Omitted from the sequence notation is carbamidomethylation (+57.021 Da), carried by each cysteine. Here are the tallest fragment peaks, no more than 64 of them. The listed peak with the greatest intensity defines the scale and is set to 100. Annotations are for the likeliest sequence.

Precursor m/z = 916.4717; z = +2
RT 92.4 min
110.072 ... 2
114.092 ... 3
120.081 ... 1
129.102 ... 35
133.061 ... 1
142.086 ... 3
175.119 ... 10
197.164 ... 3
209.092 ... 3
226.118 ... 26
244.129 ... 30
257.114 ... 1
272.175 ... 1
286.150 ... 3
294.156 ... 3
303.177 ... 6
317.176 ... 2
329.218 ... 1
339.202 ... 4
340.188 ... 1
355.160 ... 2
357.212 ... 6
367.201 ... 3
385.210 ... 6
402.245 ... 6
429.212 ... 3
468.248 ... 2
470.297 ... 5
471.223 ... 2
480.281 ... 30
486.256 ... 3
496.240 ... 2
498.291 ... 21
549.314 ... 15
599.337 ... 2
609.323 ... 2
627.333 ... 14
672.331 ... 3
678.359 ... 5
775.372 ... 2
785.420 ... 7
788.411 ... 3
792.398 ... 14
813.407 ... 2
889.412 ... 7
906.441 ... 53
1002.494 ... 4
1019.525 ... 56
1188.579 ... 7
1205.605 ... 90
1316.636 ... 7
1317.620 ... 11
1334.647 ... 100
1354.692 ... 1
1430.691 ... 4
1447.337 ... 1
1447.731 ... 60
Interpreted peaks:
a1: 114.092
immonium F: 120.081
b1: 142.086
y1: 175.119
int DK: 244.129
b2: 257.114
y2-NH3: 286.150
y2: 303.177
a3: 357.212
b3-H2O: 367.201
b3: 385.210
y3: 402.245
int LEW: 429.212
a4: 470.297
b4-H2O: 480.281
int DKLE: 486.256
b4: 498.291
y4: 549.314
a5: 599.337
b5-H2O: 609.323
b5: 627.333
y5: 678.359
y6-NH3: 775.372
a6: 785.420
y12 2+: 788.411
y6: 792.398
b6: 813.407
y7-NH3: 889.412
y7: 906.441
y8-NH3: 1002.494
y8: 1019.525
y9-NH3: 1188.579
y9: 1205.605
y10-H2O: 1316.636
y10-NH3: 1317.620
y10: 1334.647
b11: 1430.691
y11: 1447.731
Best match: (ac)-VDKLEWLNNEFVQR
Confidence: 99%
Molecular formula: C83H126N22O25; Monoisotopic mass: 1830.9264 Da; Mass error: +1.3 ppm; Intensity explained: 86%; Backbone bonds with an ion: 13 of 13; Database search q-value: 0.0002; Source protein: Uncharacterized protein LOC408421 (408421, A0A7M7RBU2); Protein positions: 2-15; Measured neutral mass: 1830.929 Da

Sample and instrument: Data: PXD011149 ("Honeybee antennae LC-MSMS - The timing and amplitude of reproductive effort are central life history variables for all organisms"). Species sampled: Apis mellifera. Nurse bee antennae homogenized in liquid nitrogen, urea/thiourea/CHAPS lysis, trypsin digestion, high pH reversed-phase fractionation into 7 fractions; nano-LC-MS/MS on Q Exactive HF with EASY-nLC 1200; label-free quantification in PEAKS. Digested with trypsin.